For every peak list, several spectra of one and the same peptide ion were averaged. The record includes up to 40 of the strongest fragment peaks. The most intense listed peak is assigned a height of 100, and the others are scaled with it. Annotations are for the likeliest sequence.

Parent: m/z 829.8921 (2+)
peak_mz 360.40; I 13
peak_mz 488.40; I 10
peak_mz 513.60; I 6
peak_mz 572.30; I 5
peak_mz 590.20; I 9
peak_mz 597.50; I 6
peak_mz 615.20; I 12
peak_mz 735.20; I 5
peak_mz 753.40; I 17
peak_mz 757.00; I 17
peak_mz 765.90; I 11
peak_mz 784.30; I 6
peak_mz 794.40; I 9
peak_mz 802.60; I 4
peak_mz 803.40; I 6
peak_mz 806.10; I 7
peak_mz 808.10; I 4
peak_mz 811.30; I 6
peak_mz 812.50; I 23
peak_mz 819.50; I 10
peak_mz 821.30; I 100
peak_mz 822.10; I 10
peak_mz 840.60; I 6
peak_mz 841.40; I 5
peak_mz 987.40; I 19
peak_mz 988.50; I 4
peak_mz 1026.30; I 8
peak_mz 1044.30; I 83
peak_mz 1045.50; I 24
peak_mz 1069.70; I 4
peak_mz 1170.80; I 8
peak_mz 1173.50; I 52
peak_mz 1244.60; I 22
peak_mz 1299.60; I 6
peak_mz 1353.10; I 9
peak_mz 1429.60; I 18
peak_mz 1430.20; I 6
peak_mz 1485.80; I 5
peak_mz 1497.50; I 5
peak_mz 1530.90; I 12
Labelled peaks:
360.40 y3
590.20 y5
753.40 y6
840.60 y7
987.40 y8
1044.30 y9
1173.50 y10
1244.60 y11
1429.60 y13
1530.90 y14
765.90 y14(2+)
615.20 b6
819.50 b8
1069.70 b10
1170.80 b11
1299.60 b12
572.30 y5-18
757.00 y14-18(2+)
597.50 b6-18
821.30 precursor-18(2+)
988.50 y8+i
1045.50 y9+i
Shortlist:
#1 KTGQAEGFSYTEANR (99%)
Chemical formula: C70H107N21O26 | Calculated monoisotopic mass: 1657.7696 Da | Explained intensity: 77% | Bonds covered: 11 of 14 | From protein: Cytochrome c (cyc1, P00046) | Organism: Schizosaccharomyces pombe | Order not shown by the fragments: G3-Q4, A13-R15

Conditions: The sample was prepared from Schizosaccharomyces pombe. Ion dissociation was performed by CID. Low-resolution MS/MS; allow 0.5 m/z on fragment masses.